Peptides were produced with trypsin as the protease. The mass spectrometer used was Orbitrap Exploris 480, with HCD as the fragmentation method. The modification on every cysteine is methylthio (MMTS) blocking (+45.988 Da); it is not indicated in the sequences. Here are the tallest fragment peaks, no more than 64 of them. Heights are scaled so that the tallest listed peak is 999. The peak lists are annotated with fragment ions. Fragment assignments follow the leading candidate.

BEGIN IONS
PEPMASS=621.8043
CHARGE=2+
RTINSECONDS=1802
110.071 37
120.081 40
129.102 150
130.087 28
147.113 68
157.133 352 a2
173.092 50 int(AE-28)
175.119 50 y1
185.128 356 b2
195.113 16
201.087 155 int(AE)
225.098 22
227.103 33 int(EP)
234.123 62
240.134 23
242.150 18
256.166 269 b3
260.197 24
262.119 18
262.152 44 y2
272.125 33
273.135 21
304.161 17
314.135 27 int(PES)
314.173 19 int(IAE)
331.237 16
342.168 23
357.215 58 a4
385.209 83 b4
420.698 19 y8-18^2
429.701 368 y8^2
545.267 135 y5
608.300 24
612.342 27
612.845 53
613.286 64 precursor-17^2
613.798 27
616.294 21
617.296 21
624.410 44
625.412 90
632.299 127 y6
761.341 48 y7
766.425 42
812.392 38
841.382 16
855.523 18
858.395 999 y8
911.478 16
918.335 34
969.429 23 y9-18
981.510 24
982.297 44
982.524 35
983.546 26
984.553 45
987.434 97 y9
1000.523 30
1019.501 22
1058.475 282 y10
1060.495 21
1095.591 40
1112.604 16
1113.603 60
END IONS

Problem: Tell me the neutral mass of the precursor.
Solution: Multiplying (m/z − 1.00728) by 2 gives a neutral mass of 1241.594 Da.

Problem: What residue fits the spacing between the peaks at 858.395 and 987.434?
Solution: That is a gap of 129.039, so it matches glutamate (E) (residue mass 129.043).

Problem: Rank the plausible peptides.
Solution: AIAEPESPGESR
Confidence: secure